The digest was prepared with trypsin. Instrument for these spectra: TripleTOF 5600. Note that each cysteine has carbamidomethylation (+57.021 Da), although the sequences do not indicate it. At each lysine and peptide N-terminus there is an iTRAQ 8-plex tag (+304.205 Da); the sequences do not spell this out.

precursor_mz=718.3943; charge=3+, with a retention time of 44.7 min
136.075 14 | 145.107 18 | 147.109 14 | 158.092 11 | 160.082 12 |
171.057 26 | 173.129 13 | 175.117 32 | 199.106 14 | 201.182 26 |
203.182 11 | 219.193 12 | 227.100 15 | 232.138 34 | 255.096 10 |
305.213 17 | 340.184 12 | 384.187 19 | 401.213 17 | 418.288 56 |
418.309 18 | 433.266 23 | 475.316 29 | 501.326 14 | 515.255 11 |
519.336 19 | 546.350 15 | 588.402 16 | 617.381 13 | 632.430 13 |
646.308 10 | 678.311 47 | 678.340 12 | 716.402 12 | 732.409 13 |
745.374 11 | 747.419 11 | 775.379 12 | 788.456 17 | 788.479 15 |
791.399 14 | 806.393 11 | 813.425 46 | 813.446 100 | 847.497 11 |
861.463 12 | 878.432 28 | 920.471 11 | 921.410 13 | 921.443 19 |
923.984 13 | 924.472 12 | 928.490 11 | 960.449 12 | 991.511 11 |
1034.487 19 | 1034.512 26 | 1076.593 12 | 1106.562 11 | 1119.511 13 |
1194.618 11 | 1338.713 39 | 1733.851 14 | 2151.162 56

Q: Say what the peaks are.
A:
- 175.117: y1+
- 401.213: y3+
- 515.255: y4+
- 678.311: y5+
- 791.399: y6+
- 878.432: y7+
- 991.511: y8+
- 1106.562: y9+
- 418.288: b1+
- 519.336: b2+
- 632.430: b3+
- 158.092: y1-NH3+
- 384.187: y3-NH3+
- 501.326: b2-H2O+
- 788.479: b5-H2O+
- 136.075: immonium Y
- 305.213: intact tag

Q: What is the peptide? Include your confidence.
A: ITISSLQDLSIYNPER
Certainty: 99%